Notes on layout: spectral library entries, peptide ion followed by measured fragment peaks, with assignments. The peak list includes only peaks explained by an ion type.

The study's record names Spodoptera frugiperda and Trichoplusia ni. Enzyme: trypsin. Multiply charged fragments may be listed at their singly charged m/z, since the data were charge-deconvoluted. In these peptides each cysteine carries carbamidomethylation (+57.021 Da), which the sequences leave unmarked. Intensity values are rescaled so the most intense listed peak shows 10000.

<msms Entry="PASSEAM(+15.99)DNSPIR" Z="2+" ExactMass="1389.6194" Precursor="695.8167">
<mzs>1390.6263 1293.5743 1229.5736 1222.5361 1158.5389 1135.5035 1071.5055 1048.4727 984.4726 919.4311 848.3926 784.3944 701.3575 586.3306 472.2841 472.2006 454.1951 385.2556 368.2290 325.1502 256.1295 238.1187 175.1190 169.0972 159.0765 141.1023 131.0816</mzs>
<intensities>1154 1548 3433 3071 7266 1256 2766 939 1885 2358 1371 2372 2145 4246 1422 698 690 1907 842 1216 3726 665 2368 8623 1630 10000 1344</intensities>
<label>"precursor+" "y12+" "y12-CH4SO+" "y11+" "y11-CH4SO+" "y10+" "y10-CH4SO+" "y9+" "y9-CH4SO+" "y8+" "y7+" "y7-CH4SO+" "y6+" "y5+" "y4+" "b5+" "b5-H2O+" "y3+" "y3-NH3+" "b4-H2O+" "b3+" "b3-H2O+" "y1+" "b2+" "internal-AS" "a2+" "internal-AS-CO"</label>
</msms>
Reliability: 99%

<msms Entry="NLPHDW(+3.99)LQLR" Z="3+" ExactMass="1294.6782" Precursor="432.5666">
<mzs>1068.5580 971.5033 834.4443 719.4187 529.3447 416.2603 399.2341 288.2025 253.0930 235.1197 200.1390 175.1187 158.0921 110.0714</mzs>
<intensities>2573 10000 7451 2734 1788 3198 1912 3325 1102 3691 8345 5801 1360 8066</intensities>
<label>"y8+" "y7+" "y6+" "y5+" "y4+" "y3+" "y3-NH3+" "y2+" "internal-HD" "internal-PH" "a2+" "y1+" "y1-NH3+" "H immonium"</label>
</msms>
Reliability: 90%

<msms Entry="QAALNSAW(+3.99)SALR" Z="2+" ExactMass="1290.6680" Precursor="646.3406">
<mzs>1163.6169 1092.5792 1021.5429 908.4578 891.4337 794.4153 707.3832 636.3468 446.2729 366.2137 359.2385 288.2030 271.1754 271.1401 254.1122 253.1296 228.1344 202.0824 200.1031 183.0767 182.0926 175.1192 172.1081 158.0925</mzs>
<intensities>1200 6577 4456 10000 2886 6030 3118 1610 2583 784 767 990 831 3879 1980 2913 1037 867 4197 1320 4209 5034 3396 754</intensities>
<label>"y11+" "y10+" "y9+" "y8+" "y8-NH3+" "y7+" "y6+" "y5+" "y4+" "b4-H2O+" "y3+" "y2+" "y2-NH3+" "b3+" "b3-NH3+" "b3-H2O+" "internal-LN" "internal-NS" "b2+" "b2-NH3+" "b2-H2O+" "y1+" "a2+" "y1-NH3+"</label>
</msms>
Reliability: 90%